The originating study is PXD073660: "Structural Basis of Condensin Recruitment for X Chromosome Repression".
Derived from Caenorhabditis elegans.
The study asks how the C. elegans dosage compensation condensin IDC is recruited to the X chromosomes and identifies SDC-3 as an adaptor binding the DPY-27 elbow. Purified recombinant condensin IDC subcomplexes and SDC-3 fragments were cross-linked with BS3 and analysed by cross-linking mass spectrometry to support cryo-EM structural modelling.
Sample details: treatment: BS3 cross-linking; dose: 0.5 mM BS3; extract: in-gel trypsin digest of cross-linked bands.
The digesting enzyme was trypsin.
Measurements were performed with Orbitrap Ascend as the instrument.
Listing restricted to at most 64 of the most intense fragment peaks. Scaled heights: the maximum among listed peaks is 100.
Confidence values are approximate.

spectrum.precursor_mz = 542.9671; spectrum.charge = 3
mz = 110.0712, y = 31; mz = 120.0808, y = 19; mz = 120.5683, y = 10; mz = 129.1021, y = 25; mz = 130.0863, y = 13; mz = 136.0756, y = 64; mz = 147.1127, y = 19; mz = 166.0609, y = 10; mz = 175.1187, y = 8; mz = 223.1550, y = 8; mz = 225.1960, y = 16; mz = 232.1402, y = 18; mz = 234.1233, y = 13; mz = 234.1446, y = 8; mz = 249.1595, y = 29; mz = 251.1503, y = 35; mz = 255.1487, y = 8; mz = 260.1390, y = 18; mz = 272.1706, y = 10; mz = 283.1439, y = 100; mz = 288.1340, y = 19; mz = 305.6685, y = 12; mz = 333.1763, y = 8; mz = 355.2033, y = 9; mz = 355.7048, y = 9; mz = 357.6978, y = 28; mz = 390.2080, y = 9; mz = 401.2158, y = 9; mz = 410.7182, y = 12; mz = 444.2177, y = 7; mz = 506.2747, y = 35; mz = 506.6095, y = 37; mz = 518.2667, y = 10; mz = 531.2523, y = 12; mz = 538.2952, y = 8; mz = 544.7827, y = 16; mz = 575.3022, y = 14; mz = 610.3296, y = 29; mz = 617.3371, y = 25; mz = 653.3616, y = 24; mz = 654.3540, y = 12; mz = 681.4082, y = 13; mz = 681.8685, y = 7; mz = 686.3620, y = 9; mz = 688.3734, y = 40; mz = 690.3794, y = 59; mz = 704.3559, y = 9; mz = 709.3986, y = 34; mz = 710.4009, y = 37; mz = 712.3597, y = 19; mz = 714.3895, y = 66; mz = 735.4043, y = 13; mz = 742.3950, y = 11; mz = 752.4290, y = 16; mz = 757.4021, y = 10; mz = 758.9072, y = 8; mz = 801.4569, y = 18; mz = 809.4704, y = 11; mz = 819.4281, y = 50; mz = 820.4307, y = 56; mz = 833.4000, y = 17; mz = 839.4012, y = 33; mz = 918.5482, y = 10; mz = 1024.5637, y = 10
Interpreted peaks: 147.1127 y1 +K; 819.4281 y7; 757.4021 y13(2+); 610.3296 b5; 305.6685 b5(2+); 709.3986 b6 +V; 355.2033 b6(2+); 129.1021 y1-H2O; 130.0863 y1-NH3; 401.2158 y7-H2O(2+); 175.1187 b3-H2O(2+); 681.4082 a6
Call: IRPAD[Carbamidomethyl]VVPETIMTK [30%]; [Carbamidomethyl]-IRPADVVPETIMTK [10%]
The peaks do not settle the modification site.
Measured neutral mass: 1625.879 Da